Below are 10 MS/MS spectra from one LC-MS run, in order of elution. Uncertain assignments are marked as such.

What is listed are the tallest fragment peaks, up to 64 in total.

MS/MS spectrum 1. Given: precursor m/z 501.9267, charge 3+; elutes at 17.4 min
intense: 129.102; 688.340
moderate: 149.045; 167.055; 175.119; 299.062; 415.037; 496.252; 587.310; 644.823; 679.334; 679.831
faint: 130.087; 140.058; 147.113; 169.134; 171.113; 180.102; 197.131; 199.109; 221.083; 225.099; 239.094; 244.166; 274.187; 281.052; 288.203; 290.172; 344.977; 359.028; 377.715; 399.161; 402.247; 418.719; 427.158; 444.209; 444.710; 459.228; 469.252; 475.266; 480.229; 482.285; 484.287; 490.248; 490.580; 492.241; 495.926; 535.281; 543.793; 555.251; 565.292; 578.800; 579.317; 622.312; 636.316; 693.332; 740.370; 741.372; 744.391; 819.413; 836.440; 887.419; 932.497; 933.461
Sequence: MKNPVSEKESEPK isolated at M+1 [about even, 45%]
Neutral mass: 1502.758 Da (M+1 peak)
Identified fragments: 129.10 -> y(1)-H2O, 130.09 -> y(1)-NH3, 147.11 -> y(1), 244.17 -> y(2), 565.29 -> y(10)²⁺, 622.31 -> y(11)²⁺, 933.46 -> y(8)

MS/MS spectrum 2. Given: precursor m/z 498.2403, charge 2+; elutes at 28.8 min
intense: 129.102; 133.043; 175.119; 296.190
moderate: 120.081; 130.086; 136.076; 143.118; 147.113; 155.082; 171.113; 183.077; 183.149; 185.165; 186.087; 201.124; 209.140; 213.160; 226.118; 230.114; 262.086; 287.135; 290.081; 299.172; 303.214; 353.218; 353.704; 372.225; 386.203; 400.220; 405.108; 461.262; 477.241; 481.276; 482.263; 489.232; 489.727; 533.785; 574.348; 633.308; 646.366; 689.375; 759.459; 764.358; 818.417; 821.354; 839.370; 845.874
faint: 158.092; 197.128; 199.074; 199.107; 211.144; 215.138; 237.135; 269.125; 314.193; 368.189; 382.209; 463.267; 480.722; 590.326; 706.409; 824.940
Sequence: C[Carbamidomethyl]EDIFRR [more likely than not, 70%]
Neutral mass: 994.466 Da
Identified fragments: 120.08 -> imm F, 133.04 -> a(1), 158.09 -> y(1)-NH3, 175.12 -> y(1), 262.09 -> a(2), 290.08 -> b(2), 296.19 -> y(4)²⁺, 314.19 -> y(2)-NH3, 353.70 -> y(5)²⁺, 405.11 -> b(3), 461.26 -> y(3)-NH3, 489.23 -> p-H2O²⁺, 489.73 -> p-NH3²⁺, 574.35 -> y(4)-NH3, 689.38 -> y(5)-NH3, 818.42 -> y(6)-NH3, 821.35 -> b(6)

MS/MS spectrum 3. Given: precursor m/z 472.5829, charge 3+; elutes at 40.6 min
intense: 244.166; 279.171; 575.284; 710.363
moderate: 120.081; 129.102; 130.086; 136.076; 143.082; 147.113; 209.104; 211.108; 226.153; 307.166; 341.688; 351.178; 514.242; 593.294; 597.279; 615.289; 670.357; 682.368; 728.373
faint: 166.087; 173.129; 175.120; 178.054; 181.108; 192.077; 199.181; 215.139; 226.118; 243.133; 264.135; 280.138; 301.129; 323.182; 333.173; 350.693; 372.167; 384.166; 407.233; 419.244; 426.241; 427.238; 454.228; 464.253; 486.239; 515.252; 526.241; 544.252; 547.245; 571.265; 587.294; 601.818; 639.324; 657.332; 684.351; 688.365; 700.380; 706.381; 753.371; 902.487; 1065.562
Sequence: AAAHYTLIE[Dehydrated]GYPK [more likely than not, 70%]
Neutral mass: 1414.727 Da
Identified fragments: 129.10 -> y(1)-H2O, 130.09 -> y(1)-NH3, 136.08 -> imm Y, 143.08 -> b(2), 147.11 -> y(1), 181.11 -> internal AH-CO, 209.10 -> internal AH, 215.14 -> internal TL, 226.15 -> y(2)-H2O, 244.17 -> y(2), 301.13 -> internal HY, 323.18 -> a(4), 351.18 -> b(4), 372.17 -> internal AHY, 407.23 -> y(3), 464.25 -> y(4), 514.24 -> b(5), 575.28 -> y(5), 587.29 -> a(6), 597.28 -> b(6)-H2O, 601.82 -> y(10)²⁺, 615.29 -> b(6), 670.36 -> y(6)-H2O, 688.37 -> y(6), 700.38 -> a(7), 710.36 -> b(7)-H2O, 728.37 -> b(7), 1065.56 -> y(9)

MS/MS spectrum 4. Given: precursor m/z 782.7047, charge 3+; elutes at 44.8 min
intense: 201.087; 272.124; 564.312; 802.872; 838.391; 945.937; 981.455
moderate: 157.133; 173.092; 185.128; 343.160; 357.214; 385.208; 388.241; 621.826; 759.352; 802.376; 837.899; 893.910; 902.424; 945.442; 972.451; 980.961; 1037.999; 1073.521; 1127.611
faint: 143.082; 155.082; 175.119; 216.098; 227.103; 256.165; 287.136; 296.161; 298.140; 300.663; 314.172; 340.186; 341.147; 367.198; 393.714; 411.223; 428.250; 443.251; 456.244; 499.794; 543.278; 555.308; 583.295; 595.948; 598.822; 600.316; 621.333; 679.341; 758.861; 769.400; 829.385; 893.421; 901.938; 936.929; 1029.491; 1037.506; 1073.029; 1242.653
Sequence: AEALASQASC[Carbamidomethyl]DN[Deamidated]EIVSVPDRGR [almost certain, 99%]
Elemental formula: C94H156N30O38S
Intensity explained: 82%
Neutral mass: 2345.092 Da
Residues the ladder does not order: A1-E2, S16-V17, P18-D19, R20-G21
Identified fragments: 157.13 -> internal AL-CO, 173.09 -> a(2), 175.12 -> y(1), 185.13 -> internal AL, 201.09 -> b(2), 216.10 -> internal SQ, 256.17 -> internal ALA, 272.12 -> b(3), 287.14 -> internal ASQ, 296.16 -> internal EAL-H2O, 300.66 -> y(5)²⁺, 314.17 -> internal EAL, 357.21 -> a(4), 367.20 -> b(4)-H2O, 385.21 -> b(4), 388.24 -> y(3), 393.71 -> y(7)²⁺, 428.25 -> a(5), 443.25 -> y(8)²⁺, 456.24 -> b(5), 499.79 -> y(9)²⁺, 543.28 -> b(6), 555.31 -> y(10)-H2O²⁺, 564.31 -> y(10)²⁺, 583.30 -> y(5)-NH3, 600.32 -> y(5), 621.83 -> y(11)²⁺, 679.34 -> y(12)²⁺, 759.35 -> y(13)²⁺, 769.40 -> y(7)-NH3, 802.87 -> y(14)²⁺, 829.39 -> y(15)-H2O²⁺, 838.39 -> y(15)²⁺, 893.42 -> y(16)-H2O²⁺, 893.91 -> y(16)-NH3²⁺, 902.42 -> y(16)²⁺, 936.93 -> y(17)-H2O²⁺, 945.94 -> y(17)²⁺, 972.45 -> y(18)-H2O²⁺, 981.46 -> y(18)²⁺, 1029.49 -> y(19)-NH3²⁺, 1038.00 -> y(19)²⁺, 1073.52 -> y(20)²⁺, 1127.61 -> y(10), 1242.65 -> y(11)

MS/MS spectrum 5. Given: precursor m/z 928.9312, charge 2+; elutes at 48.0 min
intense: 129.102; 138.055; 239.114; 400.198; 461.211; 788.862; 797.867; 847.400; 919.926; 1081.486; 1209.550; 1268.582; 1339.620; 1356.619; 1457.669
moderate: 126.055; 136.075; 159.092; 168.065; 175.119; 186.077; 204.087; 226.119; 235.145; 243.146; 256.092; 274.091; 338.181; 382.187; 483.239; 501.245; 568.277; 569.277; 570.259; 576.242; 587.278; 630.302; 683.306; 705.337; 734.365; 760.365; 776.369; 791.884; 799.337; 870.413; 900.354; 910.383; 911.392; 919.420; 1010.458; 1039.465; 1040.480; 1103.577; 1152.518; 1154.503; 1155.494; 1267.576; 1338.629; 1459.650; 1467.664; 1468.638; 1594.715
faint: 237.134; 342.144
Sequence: YVHTFGAAYSAIDGNRD [almost certain, 99%]
Elemental formula: C82H117N23O27
Intensity explained: 57%
Neutral mass: 1855.848 Da
Termini: one end was not made by the enzyme
Residues the ladder does not order: Y1-V2, A11-I12, G14-D17
Identified fragments: 136.08 -> imm Y, 235.15 -> a(2), 237.13 -> internal VH, 239.11 -> internal HT, 338.18 -> internal VHT, 382.19 -> b(3)-H2O, 400.20 -> b(3), 461.21 -> y(4), 483.24 -> b(4)-H2O, 501.25 -> b(4), 576.24 -> y(5), 630.30 -> b(5)-H2O, 705.34 -> b(6), 760.37 -> y(7), 776.37 -> b(7), 788.86 -> y(15)-H2O²⁺, 797.87 -> y(15)²⁺, 847.40 -> b(8), 919.93 -> p-H2O²⁺, 1010.46 -> b(9), 1081.49 -> y(10), 1152.52 -> y(11), 1209.55 -> y(12), 1338.63 -> y(13)-H2O, 1356.62 -> y(13), 1457.67 -> y(14), 1594.72 -> y(15)

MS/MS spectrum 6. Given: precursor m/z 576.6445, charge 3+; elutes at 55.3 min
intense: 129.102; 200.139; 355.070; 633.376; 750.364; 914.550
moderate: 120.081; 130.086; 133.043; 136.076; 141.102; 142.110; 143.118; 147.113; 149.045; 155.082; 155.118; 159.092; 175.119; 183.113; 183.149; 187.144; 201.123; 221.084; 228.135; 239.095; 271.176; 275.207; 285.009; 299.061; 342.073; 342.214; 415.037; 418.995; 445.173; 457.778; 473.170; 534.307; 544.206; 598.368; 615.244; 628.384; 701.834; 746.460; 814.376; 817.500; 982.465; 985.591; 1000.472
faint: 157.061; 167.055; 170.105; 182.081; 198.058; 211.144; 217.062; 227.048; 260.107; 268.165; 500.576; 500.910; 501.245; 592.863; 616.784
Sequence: C[Pyro-carbamidomethyl]TDLAAKAPAIVC[Carbamidomethyl]VKK [more likely than not, 75%]
Neutral mass: 1726.912 Da
Identified fragments: 129.10 -> y(1)-H2O, 130.09 -> y(1)-NH3, 133.04 -> imm C(cam), 147.11 -> y(1), 217.06 -> a(2), 227.05 -> b(2)-H2O, 271.18 -> internal AAK, 275.21 -> y(2), 342.07 -> b(3)-H2O, 342.21 -> internal AAKA, 445.17 -> a(4), 457.78 -> y(8)²⁺, 473.17 -> b(4), 534.31 -> y(4), 544.21 -> b(5), 592.86 -> y(11)²⁺, 615.24 -> b(6), 628.38 -> y(12)²⁺, 633.38 -> y(5), 746.46 -> y(6), 814.38 -> b(8), 817.50 -> y(7), 914.55 -> y(8), 982.47 -> b(10), 985.59 -> y(9)

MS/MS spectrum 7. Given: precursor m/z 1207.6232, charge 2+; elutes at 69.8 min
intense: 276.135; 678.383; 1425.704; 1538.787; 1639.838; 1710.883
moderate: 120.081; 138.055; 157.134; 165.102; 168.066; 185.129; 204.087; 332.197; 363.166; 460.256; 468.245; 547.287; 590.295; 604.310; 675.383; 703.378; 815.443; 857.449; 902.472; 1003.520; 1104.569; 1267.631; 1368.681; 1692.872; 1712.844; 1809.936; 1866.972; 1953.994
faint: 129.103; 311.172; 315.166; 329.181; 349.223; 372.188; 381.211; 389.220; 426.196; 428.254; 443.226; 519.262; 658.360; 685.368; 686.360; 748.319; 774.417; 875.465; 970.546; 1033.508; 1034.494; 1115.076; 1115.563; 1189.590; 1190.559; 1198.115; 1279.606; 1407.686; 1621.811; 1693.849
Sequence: AIFQSGVATLGTYTTSHPLSYAK isolated at M+1 [almost certain, 99%]
Elemental formula: C110H169N27O34
Intensity explained: 81%
Neutral mass: 2413.232 Da (M+1 peak)
Residues the ladder does not order: A1-I2, P18-L19, Y21-K23
Identified fragments: 120.08 -> imm F, 129.10 -> y(1)-H2O, 157.13 -> a(2), 185.13 -> b(2), 276.14 -> internal FQ, 315.17 -> internal SGVA, 329.18 -> internal GVAT, 332.20 -> b(3), 363.17 -> internal FQS, 372.19 -> internal QSGV, 381.21 -> y(3), 389.22 -> internal IFQ, 443.23 -> b(4)-NH3, 460.26 -> b(4), 468.25 -> y(4), 547.29 -> b(5), 604.31 -> b(6), 675.38 -> a(7), 678.38 -> y(6), 685.37 -> b(7)-H2O, 703.38 -> b(7), 774.42 -> b(8), 815.44 -> y(7), 857.45 -> b(9)-H2O, 875.47 -> b(9), 902.47 -> y(8), 970.55 -> b(10)-H2O, 1003.52 -> y(9), 1104.57 -> y(10), 1198.12 -> p-H2O²⁺, 1267.63 -> y(11), 1368.68 -> y(12), 1407.69 -> y(13)-H2O, 1425.70 -> y(13), 1538.79 -> y(14), 1621.81 -> y(15)-H2O, 1639.84 -> y(15), 1692.87 -> y(16)-H2O, 1693.85 -> y(16)-NH3, 1710.88 -> y(16), 1809.94 -> y(17), 1866.97 -> y(18), 1953.99 -> y(19)

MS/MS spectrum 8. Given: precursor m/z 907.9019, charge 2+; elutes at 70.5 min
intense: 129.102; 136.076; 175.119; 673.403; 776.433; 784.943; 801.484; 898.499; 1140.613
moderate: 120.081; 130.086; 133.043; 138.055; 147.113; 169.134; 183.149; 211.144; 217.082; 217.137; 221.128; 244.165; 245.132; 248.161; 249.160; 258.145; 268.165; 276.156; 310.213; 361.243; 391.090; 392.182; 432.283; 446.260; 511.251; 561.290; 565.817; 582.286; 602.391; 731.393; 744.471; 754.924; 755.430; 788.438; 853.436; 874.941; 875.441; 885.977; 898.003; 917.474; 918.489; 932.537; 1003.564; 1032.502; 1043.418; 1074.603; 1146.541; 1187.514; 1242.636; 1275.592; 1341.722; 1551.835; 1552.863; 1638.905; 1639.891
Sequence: LYDM[Oxidation]ENDWGIDAVEK isolated at M+1 [almost certain, 99%]
Elemental formula: C79H116N18O29S
Intensity explained: 22%
Neutral mass: 1813.789 Da (M+1 peak)
Residues the ladder does not order: L1-D3, G9-I10, A12-V13
Identified fragments: 129.10 -> y(1)-H2O, 130.09 -> y(1)-NH3, 136.08 -> imm Y, 147.11 -> y(1), 249.16 -> a(2), 258.15 -> y(2)-H2O, 276.16 -> y(2), 392.18 -> b(3), 446.26 -> y(4), 561.29 -> y(5), 731.39 -> y(7), 917.47 -> y(8), 1032.50 -> y(9), 1146.54 -> y(10), 1275.59 -> y(11)

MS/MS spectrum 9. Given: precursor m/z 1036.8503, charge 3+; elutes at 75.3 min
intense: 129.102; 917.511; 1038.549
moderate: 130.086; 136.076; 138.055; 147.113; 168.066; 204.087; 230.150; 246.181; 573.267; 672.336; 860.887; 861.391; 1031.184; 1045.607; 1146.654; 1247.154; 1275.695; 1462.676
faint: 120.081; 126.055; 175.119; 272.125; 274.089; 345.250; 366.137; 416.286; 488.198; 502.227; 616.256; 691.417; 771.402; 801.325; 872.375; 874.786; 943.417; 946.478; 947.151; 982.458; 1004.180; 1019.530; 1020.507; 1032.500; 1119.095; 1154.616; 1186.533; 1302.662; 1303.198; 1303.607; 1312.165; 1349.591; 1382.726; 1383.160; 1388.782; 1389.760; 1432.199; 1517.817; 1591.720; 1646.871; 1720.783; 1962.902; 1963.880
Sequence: VGDSEQGQAAKDYIEELQ[Deamidated]TKPEFQAVVK [almost certain, 99%]
Elemental formula: C136H214N34O49
Intensity explained: 71%
Neutral mass: 3107.529 Da
Residues the ladder does not order: V1-D3, S4-E5, G7-Q8, P21-E22, F23-Q24
Identified fragments: 120.08 -> imm F, 129.10 -> a(2), 130.09 -> y(1)-NH3, 136.08 -> imm Y, 147.11 -> y(1), 230.15 -> internal TK, 246.18 -> y(2), 272.13 -> b(3), 345.25 -> y(3), 416.29 -> y(4), 488.20 -> b(5), 502.23 -> internal PEFQ, 573.27 -> internal PEFQA, 616.26 -> b(6), 672.34 -> internal PEFQAV, 691.42 -> y(6), 801.33 -> b(8), 860.89 -> b(16)²⁺, 861.39 -> b(16)²⁺ M+1, 872.38 -> b(9), 917.51 -> y(8), 943.42 -> b(10), 946.48 -> y(25)³⁺, 1019.53 -> y(17)²⁺, 1031.18 -> p-NH3³⁺, 1045.61 -> y(9), 1119.10 -> y(19)²⁺, 1146.65 -> y(10), 1154.62 -> y(20)²⁺, 1186.53 -> b(12), 1247.15 -> y(22)²⁺, 1275.70 -> y(11), 1302.66 -> y(23)-NH3²⁺, 1349.59 -> b(13), 1388.78 -> y(12), 1432.20 -> b(26)²⁺, 1462.68 -> b(14), 1517.82 -> y(13), 1591.72 -> b(15), 1646.87 -> y(14), 1720.78 -> b(16), 1962.90 -> b(18)

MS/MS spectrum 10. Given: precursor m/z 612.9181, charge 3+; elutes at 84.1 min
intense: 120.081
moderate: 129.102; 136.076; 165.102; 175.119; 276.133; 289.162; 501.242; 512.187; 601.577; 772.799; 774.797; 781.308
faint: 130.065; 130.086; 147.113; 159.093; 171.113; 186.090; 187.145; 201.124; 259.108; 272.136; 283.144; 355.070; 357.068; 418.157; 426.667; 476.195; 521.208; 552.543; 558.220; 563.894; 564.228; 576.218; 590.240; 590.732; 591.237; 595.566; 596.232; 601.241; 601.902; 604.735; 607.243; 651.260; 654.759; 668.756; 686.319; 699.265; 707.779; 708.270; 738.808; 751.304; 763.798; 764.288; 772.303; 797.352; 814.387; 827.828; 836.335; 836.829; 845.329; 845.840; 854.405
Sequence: FQFNFWDQGQPDNR, carrying a calcium ion in place of two protons (+37.947 Da) at an undetermined site [highly likely, 90%]
Neutral mass: 1835.732 Da
Identified fragments: 120.08 -> imm F, 159.09 -> imm W, 175.12 -> y(1), 259.11 -> b(2)-NH3, 272.14 -> y(2)-NH3, 276.13 -> b(2), 289.16 -> y(2), 501.24 -> y(4), 521.21 -> y(12)³⁺, 563.89 -> y(13)³⁺, 564.23 -> y(13)³⁺ M+1, 607.24 -> p-NH3³⁺, 686.32 -> y(6), 699.27 -> y(11)-NH3²⁺, 707.78 -> y(11)²⁺, 772.30 -> y(12)-H2O²⁺, 772.80 -> y(12)-NH3²⁺, 781.31 -> y(12)²⁺, 797.35 -> y(7)-NH3, 814.39 -> y(7), 836.34 -> y(13)-H2O²⁺, 836.83 -> y(13)-NH3²⁺, 845.33 -> y(13)²⁺

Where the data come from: Species of origin: Dicentrarchus labrax. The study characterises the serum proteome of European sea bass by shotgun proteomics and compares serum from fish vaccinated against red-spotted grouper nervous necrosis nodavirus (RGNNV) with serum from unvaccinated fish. Conditions of this sample: material: blood serum. Protease used: trypsin. Instrument: Orbitrap Exploris 480.